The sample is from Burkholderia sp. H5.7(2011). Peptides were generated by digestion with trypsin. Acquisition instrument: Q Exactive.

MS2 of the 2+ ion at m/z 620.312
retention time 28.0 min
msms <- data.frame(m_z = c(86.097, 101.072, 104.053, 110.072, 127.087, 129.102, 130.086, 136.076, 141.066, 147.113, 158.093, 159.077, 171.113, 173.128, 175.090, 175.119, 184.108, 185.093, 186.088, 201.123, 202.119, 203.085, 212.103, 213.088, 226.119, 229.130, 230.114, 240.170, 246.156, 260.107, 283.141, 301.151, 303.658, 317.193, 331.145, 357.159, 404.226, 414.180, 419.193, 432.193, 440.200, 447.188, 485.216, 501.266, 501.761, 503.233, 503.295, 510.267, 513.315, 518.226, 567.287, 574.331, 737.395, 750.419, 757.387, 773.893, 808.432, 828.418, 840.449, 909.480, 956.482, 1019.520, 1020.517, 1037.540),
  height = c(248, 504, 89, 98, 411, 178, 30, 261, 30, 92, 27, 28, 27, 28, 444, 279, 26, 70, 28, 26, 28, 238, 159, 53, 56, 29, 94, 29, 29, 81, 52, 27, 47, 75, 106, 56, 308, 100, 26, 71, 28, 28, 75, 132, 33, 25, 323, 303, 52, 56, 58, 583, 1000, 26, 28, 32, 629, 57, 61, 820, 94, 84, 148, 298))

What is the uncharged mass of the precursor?
(m/z − 1.00728) × 2 = 1238.609 Da.

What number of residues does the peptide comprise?
12 residues in total.

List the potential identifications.
AMQTAYAVSAAR 0.99

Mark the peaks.
m/z 101.072: imm(Q)
m/z 104.053: imm(M)
m/z 136.076: imm(Y)
m/z 141.066: internal-SA-H2O
m/z 158.093: y1-NH3+
m/z 159.077: internal-SA
m/z 171.113: internal-AV
m/z 175.090: a2+
m/z 175.119: y1+
m/z 202.119: internal-QT-CO
m/z 203.085: b2+
m/z 212.103: internal-QT-H2O
m/z 229.130: y2-NH3+
m/z 230.114: internal-QT
m/z 246.156: y2+
m/z 260.107: internal-MQ
m/z 283.141: internal-QTA-H2O
m/z 301.151: internal-QTA
m/z 317.193: y3+
m/z 331.145: b3+
m/z 404.226: y4+
m/z 414.180: b4-H2O+
m/z 432.193: b4+
m/z 485.216: b5-H2O+
m/z 503.233: b5+
m/z 503.295: y5+
m/z 510.267: y10-H2O++
m/z 574.331: y6+
m/z 737.395: y7+
m/z 808.432: y8+
m/z 909.480: y9+
m/z 1019.520: y10-H2O+
m/z 1020.517: y10-NH3+
m/z 1037.540: y10+

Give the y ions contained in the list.
y1, y2, y3, y4, y5, y6, y7, y8, y9 and y10.

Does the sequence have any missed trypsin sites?
No missed cleavages.